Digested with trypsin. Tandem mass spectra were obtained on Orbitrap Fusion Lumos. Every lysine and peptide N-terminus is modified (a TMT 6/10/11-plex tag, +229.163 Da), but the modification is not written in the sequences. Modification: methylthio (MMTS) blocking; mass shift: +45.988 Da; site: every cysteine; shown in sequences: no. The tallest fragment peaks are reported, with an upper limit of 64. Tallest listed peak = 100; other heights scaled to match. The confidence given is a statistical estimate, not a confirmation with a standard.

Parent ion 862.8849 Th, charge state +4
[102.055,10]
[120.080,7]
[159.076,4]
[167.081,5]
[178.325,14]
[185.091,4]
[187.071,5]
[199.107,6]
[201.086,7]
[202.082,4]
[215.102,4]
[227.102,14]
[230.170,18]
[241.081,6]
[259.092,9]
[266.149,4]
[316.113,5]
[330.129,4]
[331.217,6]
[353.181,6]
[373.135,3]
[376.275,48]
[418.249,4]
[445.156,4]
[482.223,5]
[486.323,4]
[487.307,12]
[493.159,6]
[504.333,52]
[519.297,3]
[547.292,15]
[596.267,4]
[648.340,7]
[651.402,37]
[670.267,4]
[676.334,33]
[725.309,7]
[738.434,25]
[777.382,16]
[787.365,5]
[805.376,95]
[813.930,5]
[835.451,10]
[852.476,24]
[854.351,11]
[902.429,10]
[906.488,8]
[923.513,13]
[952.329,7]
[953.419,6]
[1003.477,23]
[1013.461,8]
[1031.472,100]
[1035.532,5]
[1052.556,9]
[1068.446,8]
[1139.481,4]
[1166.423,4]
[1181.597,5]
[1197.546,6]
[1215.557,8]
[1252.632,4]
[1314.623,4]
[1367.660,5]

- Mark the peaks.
  y1 +K at 376.275 | y2 +Q at 504.333 | y3 +F at 651.402 | y4 +S at 738.434 | y5 +N at 852.476 | y6 +A at 923.513 | y7 +E at 1052.556 | y8 +E at 1181.597 | y9 +A at 1252.632 | y10 +D at 1367.660 | b1 +T at 331.217 | b2 +S at 418.249 | b3 +E at 547.292 | b4 +E at 676.334 | b5 +E at 805.376 | b6 +P at 902.429 | b7 +E at 1031.472 | b9 +PS at 1215.557 | b10 +V at 1314.623 | y2-H2O at 486.323 | y2-NH3 at 487.307 | y5-NH3 at 835.451 | y6-NH3 at 906.488 | y7-NH3 at 1035.532 | b5-H2O at 787.365 | b7-H2O at 1013.461 | b9-H2O at 1197.546 | a3 at 519.297 | a4 at 648.340 | a5 at 777.382 | a7 at 1003.477 | int DA-CO at 159.076 | int PS-H2O at 167.081 | int PS at 185.091 | int DA at 187.071 | int EP-CO at 199.107 | int AE at 201.086 | int NS at 202.082 | int VD at 215.102 | int EP at 227.102 | int EE-H2O at 241.081 | int EE at 259.092 | int DAE at 316.113 | int AEE at 330.129 | int ENE at 373.135 | int DAEE at 445.156 | immonium E at 102.055 | immonium F at 120.080 | tag ion at 230.170

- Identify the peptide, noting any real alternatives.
  1) TSEEEPEPSVS[Phospho]ENEEVDAEEANSFQK, 98%